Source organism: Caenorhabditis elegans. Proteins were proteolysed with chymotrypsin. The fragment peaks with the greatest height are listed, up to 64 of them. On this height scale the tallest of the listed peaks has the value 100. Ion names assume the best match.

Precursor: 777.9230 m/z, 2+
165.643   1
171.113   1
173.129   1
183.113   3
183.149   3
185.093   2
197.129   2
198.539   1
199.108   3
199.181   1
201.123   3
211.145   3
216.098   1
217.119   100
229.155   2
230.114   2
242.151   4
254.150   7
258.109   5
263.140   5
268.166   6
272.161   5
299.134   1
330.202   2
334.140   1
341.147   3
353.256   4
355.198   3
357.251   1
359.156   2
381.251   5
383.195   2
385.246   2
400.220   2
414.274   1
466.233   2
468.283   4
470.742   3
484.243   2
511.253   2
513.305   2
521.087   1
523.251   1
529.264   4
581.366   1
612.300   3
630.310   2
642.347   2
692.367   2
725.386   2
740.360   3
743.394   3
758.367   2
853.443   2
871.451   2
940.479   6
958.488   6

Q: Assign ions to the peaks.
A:
m/z 217.119: y(2)
m/z 330.202: y(3)
m/z 201.123: b(2)
m/z 272.161: b(3)
m/z 385.246: b(4)
m/z 513.305: b(5)
m/z 642.347: b(6)
m/z 743.394: b(7)
m/z 871.451: b(8)
m/z 958.488: b(9)
m/z 199.108: y(2)-H2O
m/z 183.113: b(2)-H2O
m/z 254.150: b(3)-H2O
m/z 725.386: b(7)-H2O
m/z 853.443: b(8)-H2O
m/z 940.479: b(9)-H2O
m/z 173.129: a(2)
m/z 357.251: a(4)
m/z 171.113: int. IG
m/z 183.149: int. PI-CO
m/z 185.093: int. SP
m/z 211.145: int. PI
m/z 216.098: int. QS
m/z 230.114: int. TQ
m/z 242.151: int. LQ
m/z 258.109: int. QE
m/z 268.166: int. PIG
m/z 341.147: int. QET-H2O
m/z 355.198: int. SPIG
m/z 359.156: int. QET
m/z 381.251: int. PIGL
m/z 400.220: int. SALQ

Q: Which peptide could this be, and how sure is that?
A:
  ISALQETQSPIGLPT - 99%

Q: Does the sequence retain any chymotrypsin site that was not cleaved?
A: 1, located after L4.

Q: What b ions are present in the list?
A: b2, b3, b4, b5, b6, b7, b8 and b9.